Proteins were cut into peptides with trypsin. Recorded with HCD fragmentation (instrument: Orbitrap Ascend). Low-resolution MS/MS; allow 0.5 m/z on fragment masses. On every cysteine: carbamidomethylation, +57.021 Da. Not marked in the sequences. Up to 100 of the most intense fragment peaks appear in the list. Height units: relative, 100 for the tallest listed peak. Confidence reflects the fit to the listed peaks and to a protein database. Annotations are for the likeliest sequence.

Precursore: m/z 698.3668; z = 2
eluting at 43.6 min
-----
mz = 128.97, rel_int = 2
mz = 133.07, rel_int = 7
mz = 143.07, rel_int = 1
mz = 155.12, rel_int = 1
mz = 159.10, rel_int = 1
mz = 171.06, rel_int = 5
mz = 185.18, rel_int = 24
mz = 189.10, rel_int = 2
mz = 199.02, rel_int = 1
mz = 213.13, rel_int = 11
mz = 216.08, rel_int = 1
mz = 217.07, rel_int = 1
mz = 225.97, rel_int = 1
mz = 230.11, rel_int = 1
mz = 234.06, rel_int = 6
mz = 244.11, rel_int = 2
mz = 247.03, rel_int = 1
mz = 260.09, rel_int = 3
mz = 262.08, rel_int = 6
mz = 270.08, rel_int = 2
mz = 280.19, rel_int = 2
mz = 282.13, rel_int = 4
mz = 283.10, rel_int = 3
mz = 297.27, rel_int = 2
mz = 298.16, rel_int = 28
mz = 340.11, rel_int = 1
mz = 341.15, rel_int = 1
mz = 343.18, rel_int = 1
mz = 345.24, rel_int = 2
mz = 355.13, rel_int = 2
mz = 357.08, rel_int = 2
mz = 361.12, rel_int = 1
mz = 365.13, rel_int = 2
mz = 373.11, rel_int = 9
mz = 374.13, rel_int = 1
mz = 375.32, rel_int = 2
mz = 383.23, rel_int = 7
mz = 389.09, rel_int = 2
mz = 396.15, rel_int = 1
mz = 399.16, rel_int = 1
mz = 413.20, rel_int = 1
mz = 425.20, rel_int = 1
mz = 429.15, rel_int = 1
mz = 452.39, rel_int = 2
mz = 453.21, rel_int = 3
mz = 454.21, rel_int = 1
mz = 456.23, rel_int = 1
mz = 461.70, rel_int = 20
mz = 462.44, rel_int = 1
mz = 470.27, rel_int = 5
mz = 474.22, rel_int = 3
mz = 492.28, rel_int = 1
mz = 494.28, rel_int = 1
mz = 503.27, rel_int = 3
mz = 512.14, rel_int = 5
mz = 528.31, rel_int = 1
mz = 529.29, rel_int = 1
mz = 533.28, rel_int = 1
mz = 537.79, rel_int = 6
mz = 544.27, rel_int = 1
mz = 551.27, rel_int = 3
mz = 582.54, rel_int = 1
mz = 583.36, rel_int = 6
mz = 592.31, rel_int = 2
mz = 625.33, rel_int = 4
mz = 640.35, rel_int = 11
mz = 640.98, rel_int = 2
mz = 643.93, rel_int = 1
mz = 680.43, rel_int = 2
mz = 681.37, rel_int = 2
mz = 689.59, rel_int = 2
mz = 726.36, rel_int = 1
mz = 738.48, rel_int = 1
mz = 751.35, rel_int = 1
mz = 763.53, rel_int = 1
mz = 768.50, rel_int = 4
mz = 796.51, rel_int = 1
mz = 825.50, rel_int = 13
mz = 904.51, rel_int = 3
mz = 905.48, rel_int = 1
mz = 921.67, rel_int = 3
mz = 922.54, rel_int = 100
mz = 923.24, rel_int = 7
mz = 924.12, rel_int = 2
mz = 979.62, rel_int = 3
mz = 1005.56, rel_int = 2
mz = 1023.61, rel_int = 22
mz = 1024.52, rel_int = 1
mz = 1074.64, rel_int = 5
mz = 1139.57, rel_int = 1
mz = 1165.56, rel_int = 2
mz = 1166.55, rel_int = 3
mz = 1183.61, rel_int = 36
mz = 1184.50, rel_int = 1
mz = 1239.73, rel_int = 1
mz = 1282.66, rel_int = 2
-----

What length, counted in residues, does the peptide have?
13 amino acid residues.

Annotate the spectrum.
  185.18 y(1) or a(2)
  213.13 b(2)
  298.16 y(2)
  373.11 b(3)
  374.13 b(3) 13C
  453.21 y(4)-NH3
  461.70 y(9) 2+
  470.27 y(4)
  474.22 b(4)
  503.27 y(10)-H2O 2+
  583.36 y(5)
  640.35 y(6)
  768.50 y(7)
  825.50 y(8)
  904.51 y(9)-H2O
  922.54 y(9)
  1023.61 y(10)
  1024.52 y(10) 13C
  1166.55 y(11)-NH3
  1183.61 y(11)
  1184.50 y(11) 13C
  1282.66 y(12)

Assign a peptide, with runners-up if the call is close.
IVCTPGQGLGDLR(+10)
Confidence: confident
Alternatives: none close